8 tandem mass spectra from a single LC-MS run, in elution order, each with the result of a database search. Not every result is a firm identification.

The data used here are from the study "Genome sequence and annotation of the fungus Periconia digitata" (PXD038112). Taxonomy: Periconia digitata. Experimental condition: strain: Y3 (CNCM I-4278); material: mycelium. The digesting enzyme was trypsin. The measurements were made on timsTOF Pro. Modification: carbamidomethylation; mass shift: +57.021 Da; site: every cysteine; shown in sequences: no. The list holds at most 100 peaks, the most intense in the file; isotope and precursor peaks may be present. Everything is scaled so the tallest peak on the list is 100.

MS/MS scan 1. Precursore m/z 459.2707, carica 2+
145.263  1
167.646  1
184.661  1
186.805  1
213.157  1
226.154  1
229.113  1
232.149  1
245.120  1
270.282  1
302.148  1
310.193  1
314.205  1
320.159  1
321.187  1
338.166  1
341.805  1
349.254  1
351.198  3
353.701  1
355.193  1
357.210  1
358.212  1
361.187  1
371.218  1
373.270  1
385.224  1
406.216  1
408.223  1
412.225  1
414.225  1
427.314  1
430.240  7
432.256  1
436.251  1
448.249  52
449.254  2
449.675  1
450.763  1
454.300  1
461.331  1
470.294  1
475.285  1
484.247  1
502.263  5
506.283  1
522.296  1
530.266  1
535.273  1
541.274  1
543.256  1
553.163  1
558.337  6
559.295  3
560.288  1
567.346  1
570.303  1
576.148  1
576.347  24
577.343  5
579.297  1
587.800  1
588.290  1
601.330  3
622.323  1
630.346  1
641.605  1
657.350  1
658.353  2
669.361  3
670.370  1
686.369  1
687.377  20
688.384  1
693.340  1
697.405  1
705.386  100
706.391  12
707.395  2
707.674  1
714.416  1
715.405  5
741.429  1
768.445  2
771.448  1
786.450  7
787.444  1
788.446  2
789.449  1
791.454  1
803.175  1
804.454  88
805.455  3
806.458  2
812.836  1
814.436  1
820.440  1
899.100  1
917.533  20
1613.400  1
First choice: IVEKPFGK (high)
Precursor error: -12.4 ppm; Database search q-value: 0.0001; Protein: Glucose-6-phosphate 1-dehydrogenase (PDIGIT_LOCUS6384, A0A9W4UBU6); Protein's organism: Periconia digitata; Observed mass: 916.527 Da
Assigned peaks:
ion	m/z
b2	213.157
internal KP	226.154
internal PFG	302.148
a3	314.205
y3	351.198
internal EKP	355.193
internal VEK	357.210
internal VEK isotope	358.212
y4-H2O	430.240
y4	448.249
y4 isotope	449.254
p-NH3 2+	450.763
b4	470.294
internal EKPF	502.263
b5	567.346
y5	576.347
y6-H2O	687.377
y6-H2O isotope	688.384
y6	705.386
y6 isotope	706.391
y6 2nd isotope	707.395
b6	714.416
y7-H2O	786.450
y7	804.454
y7 isotope	805.455
y7 2nd isotope	806.458
p	917.533

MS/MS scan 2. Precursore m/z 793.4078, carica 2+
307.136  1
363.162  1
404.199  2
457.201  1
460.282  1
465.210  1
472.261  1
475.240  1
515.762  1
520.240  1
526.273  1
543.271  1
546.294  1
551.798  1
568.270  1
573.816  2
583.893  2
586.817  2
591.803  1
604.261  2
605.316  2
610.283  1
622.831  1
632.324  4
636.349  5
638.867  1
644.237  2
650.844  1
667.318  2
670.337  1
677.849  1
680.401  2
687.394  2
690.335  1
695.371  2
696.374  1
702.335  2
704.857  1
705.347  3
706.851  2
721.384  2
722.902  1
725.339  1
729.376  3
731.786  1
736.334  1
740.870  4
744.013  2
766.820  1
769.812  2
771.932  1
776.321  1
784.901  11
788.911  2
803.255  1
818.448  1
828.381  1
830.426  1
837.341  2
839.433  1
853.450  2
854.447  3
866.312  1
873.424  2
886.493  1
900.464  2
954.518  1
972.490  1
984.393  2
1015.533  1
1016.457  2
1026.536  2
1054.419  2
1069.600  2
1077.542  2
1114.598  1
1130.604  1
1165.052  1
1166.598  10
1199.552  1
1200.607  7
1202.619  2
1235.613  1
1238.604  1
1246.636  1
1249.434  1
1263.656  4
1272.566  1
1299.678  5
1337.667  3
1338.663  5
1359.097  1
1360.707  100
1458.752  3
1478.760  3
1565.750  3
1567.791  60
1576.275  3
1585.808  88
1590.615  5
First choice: QPPPPPVDSKPDVAAA (low)
Observed mass: 1584.801 Da
Assigned peaks:
ion	m/z
y11-H2O 2+	526.273
y6	543.271
y13 2+	632.324
b13 2+	677.849
b7-H2O	695.371
b7-H2O isotope	696.374
b14-NH3 2+	704.857
y15 2+	729.376
p-NH3 2+	784.901
y9	873.424
y10	972.490
b10-NH3	1026.536
y12	1166.598
b12-NH3	1238.604
y13-NH3	1246.636
y13	1263.656
b13-NH3	1337.667
y14	1360.707
b15-H2O	1478.760
p	1585.808

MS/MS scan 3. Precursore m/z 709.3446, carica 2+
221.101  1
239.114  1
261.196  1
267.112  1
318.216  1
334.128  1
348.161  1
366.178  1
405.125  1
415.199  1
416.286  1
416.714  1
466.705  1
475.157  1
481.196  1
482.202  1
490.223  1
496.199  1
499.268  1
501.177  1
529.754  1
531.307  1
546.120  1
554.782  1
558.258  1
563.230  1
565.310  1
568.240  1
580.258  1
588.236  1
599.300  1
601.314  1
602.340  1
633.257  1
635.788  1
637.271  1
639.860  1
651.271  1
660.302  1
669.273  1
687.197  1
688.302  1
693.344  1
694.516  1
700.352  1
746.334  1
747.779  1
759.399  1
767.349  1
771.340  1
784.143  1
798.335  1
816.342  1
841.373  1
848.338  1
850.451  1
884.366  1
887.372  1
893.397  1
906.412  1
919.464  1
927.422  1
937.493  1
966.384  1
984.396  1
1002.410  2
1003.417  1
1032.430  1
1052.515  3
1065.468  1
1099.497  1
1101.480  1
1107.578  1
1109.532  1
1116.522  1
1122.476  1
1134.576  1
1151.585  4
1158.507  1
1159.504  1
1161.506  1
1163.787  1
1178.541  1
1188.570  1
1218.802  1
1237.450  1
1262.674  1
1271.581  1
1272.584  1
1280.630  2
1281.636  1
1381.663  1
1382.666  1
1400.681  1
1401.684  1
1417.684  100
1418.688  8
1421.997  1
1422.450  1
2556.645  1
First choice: HEVDSTFADVGIK (fairly high)
Precursor error: -9.8 ppm; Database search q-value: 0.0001; Protein: Succinate dehydrogenase [ubiquinone] flavoprotein subunit, mitochondrial (PDIGIT_LOCUS4577, A0A9W4XH75); Protein's organism: Periconia digitata; Observed mass: 1416.675 Da
Assigned peaks:
ion	m/z
a2	239.114
b2	267.112
b3-H2O	348.161
b3	366.178
y4	416.286
b4	481.196
b4 isotope	482.202
y5	531.307
b5	568.240
y6	602.340
b6-H2O	651.271
b6	669.273
p-H2O 2+	700.352
b7-H2O	798.335
b7	816.342
y8	850.451
b8	887.372
y9	937.493
b9-H2O	984.396
b9	1002.410
b9 isotope	1003.417
y10	1052.515
b10	1101.480
y11-NH3	1134.576
y11	1151.585
b11	1158.507
b11 isotope	1159.504
b12	1271.581
y12	1280.630
y12 isotope	1281.636
p	1417.684
p isotope	1418.688

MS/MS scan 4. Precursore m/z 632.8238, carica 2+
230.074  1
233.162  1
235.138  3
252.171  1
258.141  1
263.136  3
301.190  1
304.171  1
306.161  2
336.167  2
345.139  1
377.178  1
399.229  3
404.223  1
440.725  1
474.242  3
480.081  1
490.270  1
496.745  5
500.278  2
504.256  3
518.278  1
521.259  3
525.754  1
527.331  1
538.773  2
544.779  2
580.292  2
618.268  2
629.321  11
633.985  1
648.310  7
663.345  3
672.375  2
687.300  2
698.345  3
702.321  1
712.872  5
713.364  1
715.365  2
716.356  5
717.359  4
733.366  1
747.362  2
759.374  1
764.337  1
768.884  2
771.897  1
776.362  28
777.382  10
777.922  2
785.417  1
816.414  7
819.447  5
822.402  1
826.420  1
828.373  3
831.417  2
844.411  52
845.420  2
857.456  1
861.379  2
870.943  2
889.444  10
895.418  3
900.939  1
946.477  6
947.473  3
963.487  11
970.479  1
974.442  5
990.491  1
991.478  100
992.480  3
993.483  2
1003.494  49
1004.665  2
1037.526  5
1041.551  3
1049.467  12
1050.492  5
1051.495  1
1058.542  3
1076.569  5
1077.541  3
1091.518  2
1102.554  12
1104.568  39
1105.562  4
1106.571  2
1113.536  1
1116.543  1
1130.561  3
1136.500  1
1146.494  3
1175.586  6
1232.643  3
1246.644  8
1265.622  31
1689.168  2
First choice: RLETESQFIAA (high)
Precursor error: -10.2 ppm; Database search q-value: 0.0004; Protein: Coatomer subunit gamma (PDIGIT_LOCUS10839, A0A9W4ULW2); Protein's organism: Periconia digitata; Observed mass: 1263.633 Da
Assigned peaks:
ion	m/z
b5-H2O 2+	306.161
internal ESQ	345.139
b3	399.229
b4	500.278
b5	629.321
b6-H2O	698.345
b6	716.356
b6 isotope	717.359
y7-H2O	747.362
a7	816.414
b7-H2O	826.420
b7	844.411
b7 isotope	845.420
a8	963.487
b8-NH3	974.442
b8	991.478
b8 isotope	992.480
b8 2nd isotope	993.483
a9	1076.569
y10-NH3	1091.518
b9	1104.568
b9 isotope	1105.562
b9 2nd isotope	1106.571
b10	1175.586

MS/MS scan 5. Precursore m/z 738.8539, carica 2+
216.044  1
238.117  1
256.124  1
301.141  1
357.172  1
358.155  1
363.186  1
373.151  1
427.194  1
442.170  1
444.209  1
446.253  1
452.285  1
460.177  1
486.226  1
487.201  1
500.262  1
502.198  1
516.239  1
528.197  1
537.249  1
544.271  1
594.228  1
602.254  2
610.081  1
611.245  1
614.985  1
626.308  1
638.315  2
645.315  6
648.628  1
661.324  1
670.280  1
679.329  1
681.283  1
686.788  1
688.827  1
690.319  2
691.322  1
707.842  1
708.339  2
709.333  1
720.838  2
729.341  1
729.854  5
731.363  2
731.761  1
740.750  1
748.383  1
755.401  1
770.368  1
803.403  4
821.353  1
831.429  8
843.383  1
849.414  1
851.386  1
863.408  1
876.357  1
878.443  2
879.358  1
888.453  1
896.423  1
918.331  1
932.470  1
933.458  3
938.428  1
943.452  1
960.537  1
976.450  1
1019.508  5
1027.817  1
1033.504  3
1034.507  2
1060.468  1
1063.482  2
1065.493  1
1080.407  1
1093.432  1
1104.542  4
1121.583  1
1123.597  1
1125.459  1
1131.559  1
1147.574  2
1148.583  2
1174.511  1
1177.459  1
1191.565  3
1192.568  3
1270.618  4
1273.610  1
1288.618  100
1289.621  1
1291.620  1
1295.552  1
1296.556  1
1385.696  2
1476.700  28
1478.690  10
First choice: TSPSATEIDELADK (fairly high)
Precursor error: -4.0 ppm; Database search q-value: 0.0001; Protein: V-type proton ATPase subunit a (PDIGIT_LOCUS3810, A0A9W4U7K6); Protein's organism: Periconia digitata; Observed mass: 1475.693 Da
Assigned peaks:
ion	m/z
internal PSAT	357.172
b5	444.209
y4	446.253
internal EIDE	487.201
y13-H2O 2+	679.329
y6	690.319
y6 isotope	691.322
p-H2O 2+	729.854
y7	803.403
y9	1033.504
y9 isotope	1034.507
y10	1104.542
y11	1191.565
y11 isotope	1192.568
y12-H2O	1270.618
y12	1288.618
y12 isotope	1289.621
p	1476.700

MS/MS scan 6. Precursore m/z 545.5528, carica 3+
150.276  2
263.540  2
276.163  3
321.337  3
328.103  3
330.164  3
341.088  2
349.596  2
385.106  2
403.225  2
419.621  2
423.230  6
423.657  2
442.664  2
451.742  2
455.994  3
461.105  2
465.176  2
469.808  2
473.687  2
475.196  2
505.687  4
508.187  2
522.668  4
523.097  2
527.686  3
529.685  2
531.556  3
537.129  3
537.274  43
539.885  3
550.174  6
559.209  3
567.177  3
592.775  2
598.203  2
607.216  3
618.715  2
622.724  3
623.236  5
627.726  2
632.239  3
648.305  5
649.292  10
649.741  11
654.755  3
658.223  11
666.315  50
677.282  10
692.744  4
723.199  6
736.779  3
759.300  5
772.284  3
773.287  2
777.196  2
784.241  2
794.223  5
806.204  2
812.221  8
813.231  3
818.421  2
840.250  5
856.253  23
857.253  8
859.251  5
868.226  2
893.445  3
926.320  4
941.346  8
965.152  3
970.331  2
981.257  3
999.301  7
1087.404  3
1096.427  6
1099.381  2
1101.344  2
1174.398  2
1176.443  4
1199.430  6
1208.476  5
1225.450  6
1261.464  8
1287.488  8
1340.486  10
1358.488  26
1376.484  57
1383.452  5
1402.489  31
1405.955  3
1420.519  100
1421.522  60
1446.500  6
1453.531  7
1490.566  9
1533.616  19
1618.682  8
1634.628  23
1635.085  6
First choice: TIDETEGGIENFTR plus an iron(III) ion in place of three protons (+52.911 Da), site not determined (fairly high)
Protein: 1,4-alpha-glucan-branching enzyme (PDIGIT_LOCUS4141, A0A9W4U7Z1); Protein's organism: Periconia digitata; Observed mass: 1633.637 Da
Assigned peaks:
ion	m/z
y2	276.163
b3	330.164
y3	423.230
y9-NH3 2+	529.685
y4	537.274
p-NH3 3+	539.885
y5-H2O	648.305
y5-NH3	649.292
y5	666.315
y7-H2O	818.421
b8	856.253
b8 isotope	857.253
y8	893.445
y10	1176.443
y11-H2O	1287.488
y12-H2O	1402.489
y12	1420.519
y12 isotope	1421.522
y13	1533.616

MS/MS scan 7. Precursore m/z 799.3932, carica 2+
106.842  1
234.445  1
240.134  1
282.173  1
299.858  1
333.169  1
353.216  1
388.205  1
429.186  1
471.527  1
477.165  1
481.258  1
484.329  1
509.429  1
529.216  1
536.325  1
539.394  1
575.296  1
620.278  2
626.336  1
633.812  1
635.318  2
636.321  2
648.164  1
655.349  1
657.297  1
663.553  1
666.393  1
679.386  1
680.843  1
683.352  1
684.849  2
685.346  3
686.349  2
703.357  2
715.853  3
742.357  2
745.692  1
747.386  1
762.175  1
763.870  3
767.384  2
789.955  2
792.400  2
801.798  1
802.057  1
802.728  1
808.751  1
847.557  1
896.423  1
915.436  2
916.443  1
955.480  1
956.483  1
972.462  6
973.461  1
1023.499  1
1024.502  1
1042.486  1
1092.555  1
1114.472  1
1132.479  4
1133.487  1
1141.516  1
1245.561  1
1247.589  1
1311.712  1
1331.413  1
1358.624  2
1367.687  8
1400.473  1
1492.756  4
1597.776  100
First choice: APALLCGPDQLEDAK (fairly high)
Precursor error: -6.2 ppm; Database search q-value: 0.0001; Protein: Uncharacterized protein (PDIGIT_LOCUS11488, A0A9W4XRV3); Protein's organism: Periconia digitata; Observed mass: 1596.772 Da
Assigned peaks:
ion	m/z
b3	240.134
y3	333.169
b4	353.216
y5	575.296
b6	626.336
b7	683.352
y6-H2O	685.346
y6-H2O isotope	686.349
y6	703.357
y14 2+	763.870
y8	915.436
y8 isotope	916.443
y9	972.462
y9 isotope	973.461
b10	1023.499
b10 isotope	1024.502
y10-H2O	1114.472
y10	1132.479
y10 isotope	1133.487
y11	1245.561
b12-H2O	1247.589
p	1597.776

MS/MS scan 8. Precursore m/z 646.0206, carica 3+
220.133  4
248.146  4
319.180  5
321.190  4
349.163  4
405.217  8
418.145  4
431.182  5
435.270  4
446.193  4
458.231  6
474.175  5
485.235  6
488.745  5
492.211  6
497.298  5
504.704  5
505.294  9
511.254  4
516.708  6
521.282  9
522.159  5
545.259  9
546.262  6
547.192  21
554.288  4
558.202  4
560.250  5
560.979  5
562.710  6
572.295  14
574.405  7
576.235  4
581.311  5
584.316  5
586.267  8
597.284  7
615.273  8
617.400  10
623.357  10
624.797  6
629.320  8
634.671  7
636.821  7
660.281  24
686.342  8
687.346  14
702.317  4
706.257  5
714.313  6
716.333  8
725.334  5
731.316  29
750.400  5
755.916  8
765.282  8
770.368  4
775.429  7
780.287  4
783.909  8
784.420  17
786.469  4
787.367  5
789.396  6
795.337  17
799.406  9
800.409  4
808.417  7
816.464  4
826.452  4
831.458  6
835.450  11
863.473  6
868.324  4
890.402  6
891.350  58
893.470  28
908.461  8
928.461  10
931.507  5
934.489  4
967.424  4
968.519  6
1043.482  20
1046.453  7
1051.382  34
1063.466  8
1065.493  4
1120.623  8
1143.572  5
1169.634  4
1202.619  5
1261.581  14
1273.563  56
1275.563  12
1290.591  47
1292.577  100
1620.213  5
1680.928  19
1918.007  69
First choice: KTPAPQPGYARPVM(ox)IHR at M+1 (very low)
Observed mass: 1935.040 Da (M+1 peak)
Assigned peaks:
ion	m/z
b5 2+	248.146
y4-H2O	554.288
y4	572.295
b11 2+	584.316
b6	623.357